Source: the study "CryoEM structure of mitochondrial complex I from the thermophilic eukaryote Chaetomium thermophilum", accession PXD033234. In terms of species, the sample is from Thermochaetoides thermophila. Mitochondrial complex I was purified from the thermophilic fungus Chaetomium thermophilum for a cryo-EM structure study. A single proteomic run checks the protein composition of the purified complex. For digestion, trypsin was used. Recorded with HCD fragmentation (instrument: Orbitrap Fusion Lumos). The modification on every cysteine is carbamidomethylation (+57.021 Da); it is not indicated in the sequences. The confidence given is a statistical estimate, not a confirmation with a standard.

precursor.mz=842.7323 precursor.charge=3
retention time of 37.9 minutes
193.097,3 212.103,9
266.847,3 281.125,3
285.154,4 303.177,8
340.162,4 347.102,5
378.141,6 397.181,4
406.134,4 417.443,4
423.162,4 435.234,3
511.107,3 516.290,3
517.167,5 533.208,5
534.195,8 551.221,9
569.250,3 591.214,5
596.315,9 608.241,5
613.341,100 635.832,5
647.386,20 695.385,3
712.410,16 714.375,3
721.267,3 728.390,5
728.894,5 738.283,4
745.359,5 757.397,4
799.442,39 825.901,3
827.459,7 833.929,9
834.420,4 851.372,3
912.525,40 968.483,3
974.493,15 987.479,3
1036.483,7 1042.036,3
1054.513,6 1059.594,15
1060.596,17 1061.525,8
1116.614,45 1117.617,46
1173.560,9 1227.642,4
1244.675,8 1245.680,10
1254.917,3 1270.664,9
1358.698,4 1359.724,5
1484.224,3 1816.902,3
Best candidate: LDRTEVICEGYESPDDPYVLR [90%]
Modifications: only the fixed ones; Chemical formula: C109H168N28O39S; Error: +0.3 ppm; Share of listed intensity explained: 10%; Bond coverage: 6 of 20; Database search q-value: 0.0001; Protein: Store-operated calcium entry-associated regulatory factor (CTHT_0025700, G0S618); Location: 115-135; Organism: Chaetomium thermophilum; Observed mass: 2525.175 Da; Residues the ladder does not order: L1-V6, C8-G10, Y11-E12, P14-D16, P17-R21
Peak identities: 647.386 [y5+], 714.375 [b6+], 827.459 [b7+], 974.493 [y8+], 1061.525 [y9+], 1173.560 [b10+]
Probable co-eluting peptide: GNGPNQGFLSVPNVQR, 2+, precursor 842.43. Ions: 303.177 [y2+], 516.290 [y4+], 613.341 [y5+], 712.410 [y6+], 799.442 [y7+], 912.525 [y8+], 1059.594 [y9+], 1116.614 [y10+], 1244.675 [y11+]